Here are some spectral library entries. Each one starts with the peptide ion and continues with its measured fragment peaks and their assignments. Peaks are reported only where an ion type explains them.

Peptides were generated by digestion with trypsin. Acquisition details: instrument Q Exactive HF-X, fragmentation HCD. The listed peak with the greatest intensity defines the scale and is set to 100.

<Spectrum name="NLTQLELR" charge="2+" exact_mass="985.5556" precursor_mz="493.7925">
<masses>759.446 658.398 641.376 530.336 417.253 288.208 228.138 200.142 175.122 101.073</masses>
<heights>100.0 29.2 12.6 24.5 9.7 16.6 20.3 88.3 31.7 30.4</heights>
<assignment>"y6" "y5" "y5-NH3" "y4" "y3" "y2" "b2" "a2" "y1" "immonium Q"</assignment>
</Spectrum>
Confidence in the match: 99%

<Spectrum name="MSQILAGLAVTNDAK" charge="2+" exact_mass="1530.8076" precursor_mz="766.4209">
<masses>1185.703 1072.615 959.527 888.491 831.470 718.383 647.343 548.275 480.267 460.229 447.227 432.234 347.142 329.186 329.133 242.153 227.179 218.154 216.101 214.158 201.126 147.115 129.104 104.055 101.073</masses>
<heights>21.7 71.0 100.0 93.6 14.8 41.0 27.3 41.8 14.7 37.5 13.2 16.8 65.7 21.1 40.5 16.5 10.5 9.6 16.4 11.6 10.6 14.8 13.4 15.7 78.3</heights>
<assignment>"y12" "y11" "y10" "y9" "y8" "y7" "y6" "y5" "y10++" "b4" "y4" "a4" "b3" "internal SQI" "b3-H2O" "internal QI" "internal IL" "y2" "internal SQ" "internal QI-CO" "y2-NH3" "y1" "y1-H2O" "immonium M" "immonium Q"</assignment>
</Spectrum>
Confidence in the match: 99%

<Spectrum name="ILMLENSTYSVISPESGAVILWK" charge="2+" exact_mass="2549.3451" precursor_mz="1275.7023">
<masses>1485.858 1398.820 1299.748 1186.663 1135.573 1134.565 1099.631 1048.513 1047.537 873.540 801.424 714.398 559.368 541.270 487.266 446.283 358.221 333.197 245.136 227.179 171.115 147.114</masses>
<heights>41.3 21.1 62.8 100.0 11.3 10.7 83.5 11.5 12.8 12.2 12.7 15.6 30.2 11.4 19.9 49.2 39.1 41.7 10.5 33.5 13.5 11.7</heights>
<assignment>"y14" "y13" "y12" "y11" "b10-H2O M+1" "b10-H2O" "y10" "b9-NH3" "b9-H2O" "y8" "b7" "b6" "y4" "internal PESGAV" "internal LMLE" "y3" "b3" "y2" "internal LM" "b2" "internal AV" "y1"</assignment>
</Spectrum>
Confidence in the match: 99%

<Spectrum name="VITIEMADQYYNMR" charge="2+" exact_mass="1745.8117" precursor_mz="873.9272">
<masses>1534.692 1433.642 1320.553 1191.509 1060.467 989.428 746.338 583.273 420.208 409.285 344.185 314.212 306.163 296.201 243.138 215.142 213.163 187.147 185.167 175.121</masses>
<heights>34.9 20.0 78.8 75.2 78.0 61.8 31.6 36.8 30.6 22.3 34.8 78.4 17.3 78.6 15.7 57.1 85.3 72.5 100.0 71.2</heights>
<assignment>"y12" "y11" "y10" "y9" "y8" "y7" "y5" "y4" "y3" "b4-H2O" "internal TIE" "b3" "y2" "b3-H2O" "internal IE" "internal IT" "b2" "internal IT-CO" "a2" "y1"</assignment>
</Spectrum>
Confidence in the match: 99%